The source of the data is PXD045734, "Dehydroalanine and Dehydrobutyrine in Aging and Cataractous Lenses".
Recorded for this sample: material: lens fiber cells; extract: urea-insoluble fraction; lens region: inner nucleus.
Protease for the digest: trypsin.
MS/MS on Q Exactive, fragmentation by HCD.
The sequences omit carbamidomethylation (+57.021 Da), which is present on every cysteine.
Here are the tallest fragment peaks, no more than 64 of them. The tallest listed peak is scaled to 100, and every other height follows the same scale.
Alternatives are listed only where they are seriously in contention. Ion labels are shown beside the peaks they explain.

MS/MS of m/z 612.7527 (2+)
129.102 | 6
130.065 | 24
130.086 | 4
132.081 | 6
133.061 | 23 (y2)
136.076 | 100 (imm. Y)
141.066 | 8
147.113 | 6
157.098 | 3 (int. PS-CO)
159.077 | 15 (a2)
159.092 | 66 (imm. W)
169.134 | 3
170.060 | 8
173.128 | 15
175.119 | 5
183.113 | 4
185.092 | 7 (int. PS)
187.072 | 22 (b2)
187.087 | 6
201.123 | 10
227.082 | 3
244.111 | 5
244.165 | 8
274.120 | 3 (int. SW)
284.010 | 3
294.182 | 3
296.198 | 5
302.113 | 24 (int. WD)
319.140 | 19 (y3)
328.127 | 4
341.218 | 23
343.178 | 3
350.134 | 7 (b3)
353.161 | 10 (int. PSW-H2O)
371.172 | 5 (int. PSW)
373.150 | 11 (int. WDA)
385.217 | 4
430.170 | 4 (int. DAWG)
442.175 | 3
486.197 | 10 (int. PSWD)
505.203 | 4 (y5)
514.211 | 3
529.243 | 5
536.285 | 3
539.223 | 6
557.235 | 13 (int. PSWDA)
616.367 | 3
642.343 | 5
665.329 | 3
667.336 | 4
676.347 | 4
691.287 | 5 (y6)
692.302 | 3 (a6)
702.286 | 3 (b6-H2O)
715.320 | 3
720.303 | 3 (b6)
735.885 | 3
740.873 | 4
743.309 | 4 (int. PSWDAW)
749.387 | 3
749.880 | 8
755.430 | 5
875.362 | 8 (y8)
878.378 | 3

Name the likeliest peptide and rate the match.
GEYPSWDAWGG
Match confidence: 99%

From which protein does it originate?
Beta-crystallin A4 (CRYBA4, P53673), residues 72 to 82.

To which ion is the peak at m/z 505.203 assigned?
m/z 505.203 is labelled y5, which refers to the last 5 residues (DAWGG), charge 1+.

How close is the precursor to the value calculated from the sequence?
The deviation from the calculated m/z of 612.7515 is +2.0 ppm.

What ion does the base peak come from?
The peak at m/z 136.076 is imm. Y: the immonium ion of tyrosine.